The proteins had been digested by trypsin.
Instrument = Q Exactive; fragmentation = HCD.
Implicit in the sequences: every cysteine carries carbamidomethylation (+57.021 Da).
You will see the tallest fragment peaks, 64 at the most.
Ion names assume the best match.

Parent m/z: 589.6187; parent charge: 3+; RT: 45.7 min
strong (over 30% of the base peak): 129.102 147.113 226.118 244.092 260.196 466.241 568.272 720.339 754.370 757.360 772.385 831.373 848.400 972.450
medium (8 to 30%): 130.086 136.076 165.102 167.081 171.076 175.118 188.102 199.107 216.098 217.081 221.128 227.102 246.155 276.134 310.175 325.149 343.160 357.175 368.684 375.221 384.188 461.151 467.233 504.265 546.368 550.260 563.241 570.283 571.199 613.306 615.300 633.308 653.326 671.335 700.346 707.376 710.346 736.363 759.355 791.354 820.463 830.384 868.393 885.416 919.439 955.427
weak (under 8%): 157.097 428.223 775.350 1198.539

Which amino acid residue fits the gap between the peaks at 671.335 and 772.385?
Observed difference: 101.050. Matching residue: threonine (T). Residue mass: 101.048.

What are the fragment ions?
mz,ion
147.113,y1
260.196,y2
375.221,y3
504.265,y4
633.308,y5
720.339,y6
848.400,y7
570.283,b6
671.335,b7
772.385,b8
129.102,y1-H2O
130.086,y1-NH3
615.300,y5-H2O
830.384,y7-H2O
831.373,y7-NH3
384.188,b4-H2O
653.326,b7-H2O
754.370,b8-H2O
461.151,internal SEED

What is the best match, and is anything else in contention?
1. DGTKPATTFQSEEDIK, probability 99%

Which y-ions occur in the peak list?
y1, y2, y3, y4, y5, y6 and y7.

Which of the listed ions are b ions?
b6, b7 and b8.